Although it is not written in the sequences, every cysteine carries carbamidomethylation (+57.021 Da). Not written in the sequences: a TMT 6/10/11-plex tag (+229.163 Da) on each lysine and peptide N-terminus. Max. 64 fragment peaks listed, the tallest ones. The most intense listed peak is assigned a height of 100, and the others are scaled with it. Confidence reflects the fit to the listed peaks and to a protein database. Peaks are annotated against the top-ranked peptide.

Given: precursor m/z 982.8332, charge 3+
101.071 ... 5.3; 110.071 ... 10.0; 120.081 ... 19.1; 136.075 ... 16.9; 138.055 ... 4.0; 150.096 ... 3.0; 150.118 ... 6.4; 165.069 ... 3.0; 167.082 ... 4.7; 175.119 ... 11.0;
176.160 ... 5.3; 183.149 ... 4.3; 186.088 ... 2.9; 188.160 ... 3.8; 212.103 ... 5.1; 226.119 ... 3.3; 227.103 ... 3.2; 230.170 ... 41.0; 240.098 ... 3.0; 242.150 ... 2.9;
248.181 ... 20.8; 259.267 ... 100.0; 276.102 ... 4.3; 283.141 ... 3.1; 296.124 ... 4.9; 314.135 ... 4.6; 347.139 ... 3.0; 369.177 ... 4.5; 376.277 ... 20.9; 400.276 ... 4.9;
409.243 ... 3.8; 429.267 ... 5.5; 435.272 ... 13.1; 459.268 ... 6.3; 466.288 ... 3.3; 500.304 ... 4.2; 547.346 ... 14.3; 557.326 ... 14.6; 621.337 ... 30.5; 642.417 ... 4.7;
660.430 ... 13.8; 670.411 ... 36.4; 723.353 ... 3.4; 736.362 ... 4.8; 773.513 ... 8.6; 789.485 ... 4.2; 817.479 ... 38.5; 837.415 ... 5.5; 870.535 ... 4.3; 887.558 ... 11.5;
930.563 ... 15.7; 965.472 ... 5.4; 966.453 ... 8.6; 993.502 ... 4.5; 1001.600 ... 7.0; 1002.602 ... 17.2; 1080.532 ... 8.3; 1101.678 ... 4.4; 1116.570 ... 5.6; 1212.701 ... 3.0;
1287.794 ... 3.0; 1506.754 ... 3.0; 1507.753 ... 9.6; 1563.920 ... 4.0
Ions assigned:
- 175.12: y1+
- 435.27: y3+
- 621.34: y5+
- 736.36: y6+
- 837.42: y7+
- 993.50: y9+
- 1080.53: y10+
- 1506.75: y14+
- 429.27: b2+
- 500.30: b3+
- 557.33: b4+
- 670.41: b5+
- 817.48: b6+
- 930.56: b7+
- 1001.60: b8+
- 1212.70: b10-CH4SO+
- 642.42: a5+
- 789.49: a6+
- 242.15: internal-AGL
- 296.12: internal-PSE-H2O
- 314.14: internal-PSE
- 347.14: internal-AM(ox)Q
- 101.07: imm Q
- 120.08: imm F
- 136.08: imm Y
- 230.17: tag ion
- 1002.60: b8+ isotope
- 1507.75: y14+ isotope
Shortlist: {"AQAGLFLAM(ox)QYPSEISGVTN(deam)ADFLR picked at isotope +1": "75%", "AQAGLFLAM(ox)Q(deam)YPSEISGVTN(deam)ADFLR": "10%"}
The extra dalton could be deamidation or an isotope peak.

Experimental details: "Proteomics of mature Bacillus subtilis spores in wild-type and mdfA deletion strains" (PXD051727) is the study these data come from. The biological material was derived from Bacillus subtilis PY79. Experimental condition: strain: PY79; material: mature spores; extract: high pH reversed-phase peptide fraction; fraction: 5. Protease: trypsin. Data were collected on Orbitrap Fusion.